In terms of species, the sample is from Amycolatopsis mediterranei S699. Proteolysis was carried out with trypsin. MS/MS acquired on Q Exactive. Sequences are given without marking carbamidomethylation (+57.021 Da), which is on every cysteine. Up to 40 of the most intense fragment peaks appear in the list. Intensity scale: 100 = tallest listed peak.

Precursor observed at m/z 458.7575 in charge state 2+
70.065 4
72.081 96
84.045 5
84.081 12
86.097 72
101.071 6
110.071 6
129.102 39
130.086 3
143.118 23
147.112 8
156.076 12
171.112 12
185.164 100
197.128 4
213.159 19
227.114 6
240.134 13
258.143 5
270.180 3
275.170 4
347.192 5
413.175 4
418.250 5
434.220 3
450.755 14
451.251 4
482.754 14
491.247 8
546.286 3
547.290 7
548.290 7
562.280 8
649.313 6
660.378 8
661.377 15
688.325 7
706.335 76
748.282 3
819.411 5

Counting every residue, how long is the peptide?
The peptide is 9 residues long.

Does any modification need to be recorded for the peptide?
The answer is no.

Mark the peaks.
84.045 -> imm E-18; 84.081 -> imm K-17; 86.097 -> imm L/I; 129.102 -> y1-18; 130.086 -> y1-17; 147.112 -> y1; 240.134 -> b2-18; 258.143 -> b2; 275.170 -> y3; 546.286 -> y6

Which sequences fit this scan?
  EKLEAAGAK (very strong, 98%)

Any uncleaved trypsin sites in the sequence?
1, after K2.

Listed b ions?
b2.

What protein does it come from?
Large ribosomal subunit protein bL12 (rplL, A0A9R0NR79), residues 115 to 123.

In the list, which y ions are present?
y1, y3 and y6.